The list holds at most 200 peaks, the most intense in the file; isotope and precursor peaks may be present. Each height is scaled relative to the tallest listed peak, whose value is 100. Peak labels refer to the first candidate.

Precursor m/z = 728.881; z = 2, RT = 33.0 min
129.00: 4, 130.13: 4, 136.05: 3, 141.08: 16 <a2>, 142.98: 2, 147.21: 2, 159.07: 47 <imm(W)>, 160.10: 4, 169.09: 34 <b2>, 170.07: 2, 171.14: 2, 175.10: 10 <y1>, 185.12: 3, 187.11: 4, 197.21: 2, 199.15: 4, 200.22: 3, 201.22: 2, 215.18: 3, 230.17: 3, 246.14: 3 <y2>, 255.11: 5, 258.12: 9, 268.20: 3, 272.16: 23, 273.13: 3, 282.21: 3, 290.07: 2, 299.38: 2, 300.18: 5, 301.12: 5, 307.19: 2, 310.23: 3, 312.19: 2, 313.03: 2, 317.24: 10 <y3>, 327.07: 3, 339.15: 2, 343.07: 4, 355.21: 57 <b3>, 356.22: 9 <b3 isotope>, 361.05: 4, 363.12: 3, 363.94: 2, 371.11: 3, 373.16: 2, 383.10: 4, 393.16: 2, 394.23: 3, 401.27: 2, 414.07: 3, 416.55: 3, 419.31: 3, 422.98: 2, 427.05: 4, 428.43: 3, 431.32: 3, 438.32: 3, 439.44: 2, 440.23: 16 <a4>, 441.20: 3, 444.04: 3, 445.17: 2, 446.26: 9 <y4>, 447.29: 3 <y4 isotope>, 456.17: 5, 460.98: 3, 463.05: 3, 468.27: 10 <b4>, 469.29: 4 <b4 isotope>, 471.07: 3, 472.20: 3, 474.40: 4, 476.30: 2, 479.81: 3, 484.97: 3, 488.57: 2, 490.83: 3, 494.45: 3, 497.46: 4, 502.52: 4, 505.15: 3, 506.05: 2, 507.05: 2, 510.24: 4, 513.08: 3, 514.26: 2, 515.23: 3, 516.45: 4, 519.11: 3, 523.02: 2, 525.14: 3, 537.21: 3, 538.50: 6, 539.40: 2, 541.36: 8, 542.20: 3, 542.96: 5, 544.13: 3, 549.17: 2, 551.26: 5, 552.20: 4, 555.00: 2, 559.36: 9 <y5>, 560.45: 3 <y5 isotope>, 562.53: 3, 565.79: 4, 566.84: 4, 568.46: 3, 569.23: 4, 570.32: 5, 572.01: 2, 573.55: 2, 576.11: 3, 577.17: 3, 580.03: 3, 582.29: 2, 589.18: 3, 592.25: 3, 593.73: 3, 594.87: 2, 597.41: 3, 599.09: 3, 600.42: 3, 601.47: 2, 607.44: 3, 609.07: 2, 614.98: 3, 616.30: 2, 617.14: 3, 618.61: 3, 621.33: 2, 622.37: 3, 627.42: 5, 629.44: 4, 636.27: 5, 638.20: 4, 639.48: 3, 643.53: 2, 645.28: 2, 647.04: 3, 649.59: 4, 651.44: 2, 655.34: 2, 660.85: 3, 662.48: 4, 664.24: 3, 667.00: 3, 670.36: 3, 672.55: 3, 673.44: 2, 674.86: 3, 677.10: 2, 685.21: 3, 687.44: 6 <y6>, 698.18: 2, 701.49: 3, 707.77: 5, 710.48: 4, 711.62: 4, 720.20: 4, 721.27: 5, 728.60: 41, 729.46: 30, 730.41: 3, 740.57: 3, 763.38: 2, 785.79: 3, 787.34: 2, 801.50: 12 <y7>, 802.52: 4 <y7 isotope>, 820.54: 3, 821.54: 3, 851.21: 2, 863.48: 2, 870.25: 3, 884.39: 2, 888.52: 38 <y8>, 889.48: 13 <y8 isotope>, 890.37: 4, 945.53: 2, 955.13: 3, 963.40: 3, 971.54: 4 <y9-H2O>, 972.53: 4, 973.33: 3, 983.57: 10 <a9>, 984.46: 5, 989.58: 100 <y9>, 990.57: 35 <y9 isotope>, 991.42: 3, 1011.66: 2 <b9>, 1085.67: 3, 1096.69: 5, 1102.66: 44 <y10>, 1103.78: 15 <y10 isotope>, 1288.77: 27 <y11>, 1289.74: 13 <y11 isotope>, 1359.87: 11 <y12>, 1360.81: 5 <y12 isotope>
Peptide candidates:
  PAWITSNQIEAAR (0.99)
Molecular formula: C64H101N19O20
Explained intensity: 48%
Bond coverage: 12 of 12
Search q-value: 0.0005
Organism: Ruminiclostridium cellulolyticum
Observed mass: 1455.747 Da
Specificity: one end was not made by the enzyme
Stretches of unproven order: none

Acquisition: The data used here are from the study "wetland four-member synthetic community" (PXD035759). Experimental condition: organism: Ruminiclostridium cellulolyticum + Desulfovibrio vulgaris + Methanospirillum hungatei + Methanosaeta concilii; strain: H10 + Hildenborough + JF-1 + GP6; material: cells (quad-culture cell pellet); medium: modified VM medium with 10 g/L cellulose. Digestion enzyme: trypsin. The measurements used LTQ Orbitrap Elite as the mass spectrometer and HCD for fragmentation. MS2 resolution: low (0.5 m/z tolerance).